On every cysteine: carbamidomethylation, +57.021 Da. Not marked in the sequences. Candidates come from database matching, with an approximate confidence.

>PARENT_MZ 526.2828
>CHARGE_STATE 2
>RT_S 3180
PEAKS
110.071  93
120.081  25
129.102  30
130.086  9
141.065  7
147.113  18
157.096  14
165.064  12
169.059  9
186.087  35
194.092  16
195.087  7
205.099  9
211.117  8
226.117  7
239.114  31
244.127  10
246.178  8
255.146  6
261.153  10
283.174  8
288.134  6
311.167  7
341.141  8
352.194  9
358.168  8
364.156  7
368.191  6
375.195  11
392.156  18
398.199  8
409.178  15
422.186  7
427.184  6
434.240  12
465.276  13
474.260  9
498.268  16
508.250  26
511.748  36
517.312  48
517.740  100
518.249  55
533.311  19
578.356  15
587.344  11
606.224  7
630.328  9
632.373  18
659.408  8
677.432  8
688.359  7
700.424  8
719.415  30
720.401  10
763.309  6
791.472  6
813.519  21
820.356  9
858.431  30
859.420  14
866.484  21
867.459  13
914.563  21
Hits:
  ANFSVVGMVK	99%
Monoisotopic mass: 1050.5532 Da | Matched intensity: 21% | Bond coverage: 7 of 9 | Precursor neutral mass: 1050.551 Da
Explained peaks:
Imm-F: 120.081
y1-H2O: 129.102
y1-NH3: 130.086
y1: 147.113
b2-NH3: 169.059
b2: 186.087
y2: 246.178
y4: 434.240
y5: 533.311
y6: 632.373
y7: 719.415
y8: 866.484

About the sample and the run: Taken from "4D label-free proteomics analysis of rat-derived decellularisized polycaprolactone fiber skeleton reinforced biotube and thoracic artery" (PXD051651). The sample was obtained from Rattus norvegicus. Decellularized scaffolds trypsin-digested; peptides separated on EASY-nLC 1000 nano-UHPLC, NSI ionization, analysed label-free (4D) on Orbitrap Exploris 480. The sample: material: decellularized polycaprolactone fiber reinforced biotube. Digestion of the proteins employed trypsin. The spectra were recorded with HCD fragmentation.